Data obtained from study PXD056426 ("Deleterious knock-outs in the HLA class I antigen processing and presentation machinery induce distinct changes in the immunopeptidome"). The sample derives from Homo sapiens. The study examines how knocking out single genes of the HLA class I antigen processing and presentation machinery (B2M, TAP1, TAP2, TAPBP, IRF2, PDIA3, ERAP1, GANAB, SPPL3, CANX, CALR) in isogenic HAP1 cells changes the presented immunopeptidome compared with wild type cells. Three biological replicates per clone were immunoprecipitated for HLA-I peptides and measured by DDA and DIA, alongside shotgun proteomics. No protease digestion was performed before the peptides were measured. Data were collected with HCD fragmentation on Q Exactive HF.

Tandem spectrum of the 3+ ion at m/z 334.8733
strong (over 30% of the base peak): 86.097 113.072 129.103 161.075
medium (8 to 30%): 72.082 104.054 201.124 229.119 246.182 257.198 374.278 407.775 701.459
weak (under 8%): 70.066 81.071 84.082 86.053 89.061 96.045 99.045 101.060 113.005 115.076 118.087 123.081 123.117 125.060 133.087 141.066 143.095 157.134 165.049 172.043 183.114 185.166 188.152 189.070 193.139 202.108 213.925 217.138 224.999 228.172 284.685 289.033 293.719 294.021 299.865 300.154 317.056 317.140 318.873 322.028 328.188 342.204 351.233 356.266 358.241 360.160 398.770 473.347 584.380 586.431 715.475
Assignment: GMLDLVKKV, probability 0.99
Mods: none
Monoisotopic mass: 1001.5943 Da
Precursor mass error: +3.7 ppm
Intensity explained: 55%
Bonds covered: 7 of 8
Source protein: Glucocorticoid modulatory element-binding protein 2 (GMEB2, Q9UKD1)
Protein positions: 289-297
Organism: Homo sapiens
Measured neutral mass: 1001.598 Da
Residues whose order the peaks leave open: G1-M2
Explained peaks: 118.087 = y1 | 246.182 = y2 | 374.278 = y3 | 473.347 = y4 | 586.431 = y5 | 293.719 = y5^2 | 701.459 = y6 | 351.233 = y6^2 | 407.775 = y7^2 | 189.070 = b2 | 228.172 = y2-H2O | 356.266 = y3-H2O | 398.770 = y7-H2O^2 | 161.075 = a2 | 201.124 = int(LD-CO) | 229.119 = int(LD) | 257.198 = int(KK) | 328.188 = int(DLV) | 342.204 = int(LDL) | 360.160 = int(MLD) | 72.082 = Imm-V | 84.082 = Imm-K-NH3 | 86.097 = Imm-L/I | 104.054 = Imm-M